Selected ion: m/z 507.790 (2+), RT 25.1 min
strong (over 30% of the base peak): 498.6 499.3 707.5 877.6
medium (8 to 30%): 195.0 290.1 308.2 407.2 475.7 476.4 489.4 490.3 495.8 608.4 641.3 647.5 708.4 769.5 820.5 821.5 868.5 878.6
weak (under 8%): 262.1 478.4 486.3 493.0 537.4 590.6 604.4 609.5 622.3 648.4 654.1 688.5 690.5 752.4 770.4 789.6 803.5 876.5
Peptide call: HGIVAGSFVK, 0.99
Mods: none
Molecular formula: C47H75N13O12
Explained intensity: 68%
Bonds covered: 8 of 9
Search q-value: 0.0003
Precursor neutral mass: 1013.565 Da
Peak labels: b(2) = 195.0; b(3)-H2O = 290.1; b(3) = 308.2; b(4) = 407.2; b(5) = 478.4; precursor-H2O 2+ = 498.6; y(5) = 537.4; b(7)-H2O = 604.4; y(6) = 608.4; y(6) iso1 = 609.5; b(7) = 622.3; y(7)-NH3 = 690.5; y(7) = 707.5; y(7) iso1 = 708.4; b(8)-NH3 = 752.4; b(8) = 769.5; b(8) iso1 = 770.4; y(8)-NH3 = 803.5; y(8) = 820.5; y(8) iso1 = 821.5; b(9) = 868.5; y(9) = 877.6; y(9) iso1 = 878.6

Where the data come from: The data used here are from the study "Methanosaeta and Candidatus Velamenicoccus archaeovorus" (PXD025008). The sample: run type: fraction series; organism: Methanosaeta and Candidatus Velamenicoccus archaeovorus (enrichment culture); material: cells; medium: methanogenic medium with limonene as carbon source; fraction: gel slice 02. Proteolysis was carried out with trypsin. Setup: LTQ Orbitrap Velos, CID. Fragments were measured at unit resolution, so match them within 0.5 m/z.